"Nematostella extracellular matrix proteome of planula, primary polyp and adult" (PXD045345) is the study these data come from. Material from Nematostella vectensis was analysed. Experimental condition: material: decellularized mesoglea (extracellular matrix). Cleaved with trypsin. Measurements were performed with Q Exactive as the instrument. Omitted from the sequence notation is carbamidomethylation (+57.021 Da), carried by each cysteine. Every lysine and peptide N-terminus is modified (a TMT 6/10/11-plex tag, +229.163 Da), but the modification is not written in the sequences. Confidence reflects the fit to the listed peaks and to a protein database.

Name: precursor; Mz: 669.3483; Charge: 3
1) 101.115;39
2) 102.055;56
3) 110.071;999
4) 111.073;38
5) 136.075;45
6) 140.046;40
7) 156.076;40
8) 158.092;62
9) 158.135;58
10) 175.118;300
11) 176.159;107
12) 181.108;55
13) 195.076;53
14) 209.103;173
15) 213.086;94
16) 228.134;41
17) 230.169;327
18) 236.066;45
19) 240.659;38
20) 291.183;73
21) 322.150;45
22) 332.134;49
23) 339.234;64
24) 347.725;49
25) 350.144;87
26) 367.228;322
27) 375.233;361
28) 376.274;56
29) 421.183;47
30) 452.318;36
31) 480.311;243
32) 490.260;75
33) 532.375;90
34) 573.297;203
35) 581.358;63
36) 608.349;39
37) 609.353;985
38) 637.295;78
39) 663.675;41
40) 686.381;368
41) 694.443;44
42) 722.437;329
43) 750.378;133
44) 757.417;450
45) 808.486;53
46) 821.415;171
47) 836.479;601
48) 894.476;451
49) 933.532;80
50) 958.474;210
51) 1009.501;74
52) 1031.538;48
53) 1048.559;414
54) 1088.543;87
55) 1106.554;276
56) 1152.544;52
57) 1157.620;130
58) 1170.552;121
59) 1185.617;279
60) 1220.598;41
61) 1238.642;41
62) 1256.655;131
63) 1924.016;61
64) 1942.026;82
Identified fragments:
175.118 y1
375.233 y3
490.260 y4
637.295 y5
750.378 y6
821.415 y7
958.474 y8
1170.552 y10
367.228 b1
480.311 b2
240.659 b2++
609.353 b3
722.437 b4
836.479 b5
933.532 b6
1048.559 b7
1185.617 b8
1256.655 b9
158.092 y1-NH3
573.297 y5-CH4SO
686.381 y6-CH4SO
757.417 y7-CH4SO
894.476 y8-CH4SO
1009.501 y9-CH4SO
1106.554 y10-CH4SO
1152.544 y10-H2O
1220.598 y11-CH4SO
1031.538 b7-NH3
1238.642 b9-H2O
339.234 a1
452.318 a2
581.358 a3
694.443 a4
808.486 a5
1157.620 a8
663.675 prec-NH3+++
181.108 int(HA-CO)
209.103 int(HA)
213.086 int(PD)
228.134 int(IN)
350.144 int(PDH)
421.183 int(PDHA)
102.055 imm. E
110.071 imm. H
230.169 intact tag
111.073 imm. H iso1
Ranking:
* HLEINPDHAIM(ox)DSLR (prob. 99%)
Modified residues: oxidation on M11
Theoretical neutral mass: 2005.0254 Da
Mass error: -1.2 ppm
Explained intensity: 90%
Cleavages seen: 13 of 14
Protein: Histidine kinase/HSP90-like ATPase domain-containing protein (NEMVEDRAFT_v1g178640, A7RJ66)
Protein's organism: Nematostella vectensis
Neutral mass: 2005.023 Da
Residues the ladder does not order: S13-L14